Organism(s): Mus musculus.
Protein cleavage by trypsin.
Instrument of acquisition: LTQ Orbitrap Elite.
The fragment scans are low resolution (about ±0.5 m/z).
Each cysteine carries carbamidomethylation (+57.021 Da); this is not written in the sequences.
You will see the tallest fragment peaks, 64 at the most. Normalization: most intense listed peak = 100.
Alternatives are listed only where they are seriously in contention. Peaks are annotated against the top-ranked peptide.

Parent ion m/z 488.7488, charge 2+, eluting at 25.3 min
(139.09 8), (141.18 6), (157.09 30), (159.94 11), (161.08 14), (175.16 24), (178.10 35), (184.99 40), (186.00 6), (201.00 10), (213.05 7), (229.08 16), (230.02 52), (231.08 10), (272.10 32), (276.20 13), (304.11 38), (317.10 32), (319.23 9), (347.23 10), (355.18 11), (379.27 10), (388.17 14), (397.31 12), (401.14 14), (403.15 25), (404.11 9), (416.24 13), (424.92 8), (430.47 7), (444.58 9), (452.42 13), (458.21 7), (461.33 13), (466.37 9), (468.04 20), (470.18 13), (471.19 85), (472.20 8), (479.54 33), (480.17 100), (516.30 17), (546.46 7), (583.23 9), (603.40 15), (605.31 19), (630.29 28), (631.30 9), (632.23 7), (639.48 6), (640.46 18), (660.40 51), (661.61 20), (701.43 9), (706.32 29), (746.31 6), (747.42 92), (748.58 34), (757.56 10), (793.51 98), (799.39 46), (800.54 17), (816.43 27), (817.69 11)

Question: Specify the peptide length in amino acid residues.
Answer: Peptide length = 8 residues.

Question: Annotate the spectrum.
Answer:
157.09: y1-18
175.16: y1
276.20: b2
304.11: y2
347.23: b3
403.15: y3
404.11: y3+i
424.92: y7^2
480.17: precursor-18^2
516.30: y4
630.29: y5
631.30: y5+i
701.43: y6

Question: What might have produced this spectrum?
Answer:
#1 QM[Oxidation]ANIVER (confidence 0.95)